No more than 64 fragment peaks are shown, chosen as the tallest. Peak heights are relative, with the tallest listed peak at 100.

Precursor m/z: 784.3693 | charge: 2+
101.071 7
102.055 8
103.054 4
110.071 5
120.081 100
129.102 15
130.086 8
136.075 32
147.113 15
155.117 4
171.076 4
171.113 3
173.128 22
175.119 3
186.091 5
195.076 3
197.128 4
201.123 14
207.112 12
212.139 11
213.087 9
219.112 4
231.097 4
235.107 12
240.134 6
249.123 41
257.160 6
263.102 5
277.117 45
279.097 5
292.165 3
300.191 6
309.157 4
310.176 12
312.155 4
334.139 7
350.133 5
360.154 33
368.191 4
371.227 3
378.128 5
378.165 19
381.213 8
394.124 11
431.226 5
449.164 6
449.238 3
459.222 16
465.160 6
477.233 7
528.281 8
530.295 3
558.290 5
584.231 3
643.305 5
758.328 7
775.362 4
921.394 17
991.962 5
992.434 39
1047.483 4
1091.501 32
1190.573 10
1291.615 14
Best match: FETVVAYDDFAYK (0.99)
Modified residues: none; Monoisotopic mass: 1566.7242 Da; Error: -0.1 ppm; Bond coverage: 11 of 12; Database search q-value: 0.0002; Protein: Bm3994 (Bm3994, A0A0J9XV85); Residues: 71-83; Precursor neutral mass: 1566.724 Da; Order not shown by the fragments: F1-E2
Peak identities: imm E (102.055); imm F (120.081); y1-H2O (129.102); y1-NH3 (130.086); imm Y (136.075); y1 (147.113); int(VA) (171.113); int(TV-CO) (173.128); int(TV) (201.123); int(AY-CO) (207.112); int(ET-H2O) (213.087); int(FA) (219.112); int(ET) (231.097); int(AY) (235.107); a2 (249.123); int(DF) (263.102); b2 (277.117); int(YD) (279.097); y2-H2O (292.165); int(TVV) (300.191); y2 (310.176); int(DFA) (334.139); int(AYD) (350.133); b3-H2O (360.154); int(TVVA) (371.227); int(DDF) (378.128); b3 (378.165); y3 (381.213); int(YDD) (394.124); int(DDFA) (449.164); a4 (449.238); b4-H2O (459.222); int(AYDD) (465.160); b4 (477.233); y4 (528.281); b5-H2O (558.290); y5 (643.305); y6 (758.328); precursor-H2O^2 (775.362); y7 (921.394); y8 (992.434); y9 (1091.501); y10 (1190.573); y11 (1291.615)

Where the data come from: The sample was taken from Brugia malayi. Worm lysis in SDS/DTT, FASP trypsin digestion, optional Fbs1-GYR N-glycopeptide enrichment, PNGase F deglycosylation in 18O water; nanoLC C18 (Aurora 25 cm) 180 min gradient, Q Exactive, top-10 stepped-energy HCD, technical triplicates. Conditions of this sample: material: whole worms; time: adult male; treatment: PNGase F deglycosylation in 18O water; extract: total tryptic peptides (no enrichment). Peptides were produced with trypsin as the protease. Instrument: Q Exactive.